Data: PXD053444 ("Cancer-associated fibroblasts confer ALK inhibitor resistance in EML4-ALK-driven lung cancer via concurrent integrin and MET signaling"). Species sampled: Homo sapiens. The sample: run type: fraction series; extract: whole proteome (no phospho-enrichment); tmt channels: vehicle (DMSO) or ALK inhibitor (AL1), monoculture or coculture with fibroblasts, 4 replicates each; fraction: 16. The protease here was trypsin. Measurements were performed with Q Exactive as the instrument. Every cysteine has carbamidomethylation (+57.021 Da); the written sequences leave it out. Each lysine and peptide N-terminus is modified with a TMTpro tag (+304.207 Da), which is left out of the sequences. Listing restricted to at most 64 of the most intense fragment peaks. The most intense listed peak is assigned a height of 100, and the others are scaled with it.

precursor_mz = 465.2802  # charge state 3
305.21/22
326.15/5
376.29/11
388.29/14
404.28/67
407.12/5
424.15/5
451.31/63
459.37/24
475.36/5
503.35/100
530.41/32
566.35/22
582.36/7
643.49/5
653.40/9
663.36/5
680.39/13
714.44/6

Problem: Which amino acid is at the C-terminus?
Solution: K = lysine.

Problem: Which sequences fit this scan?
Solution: VVPNNDK
Probability: 0.99
Other candidates: none close

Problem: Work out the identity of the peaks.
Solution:
| m/z | ion |
|---|---|
| 566.35 | y2 |
| 680.39 | y3 |
| 404.28 | b1 |
| 503.35 | b2 |
| 714.44 | b4 |
| 663.36 | y3-NH3 |
| 376.29 | a1 |
| 475.36 | a2 |
| 326.15 | int. PNN |
| 305.21 | cleaved tag |

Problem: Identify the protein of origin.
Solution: Filamin-C (FLNC, Q14315), residues 326 to 332.

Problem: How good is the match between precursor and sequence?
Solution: The theoretical value, m/z 465.2813, yields a relative error of -2.5 ppm.

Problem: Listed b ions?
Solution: b1, b2 and b4.

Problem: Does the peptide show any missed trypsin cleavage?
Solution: None present.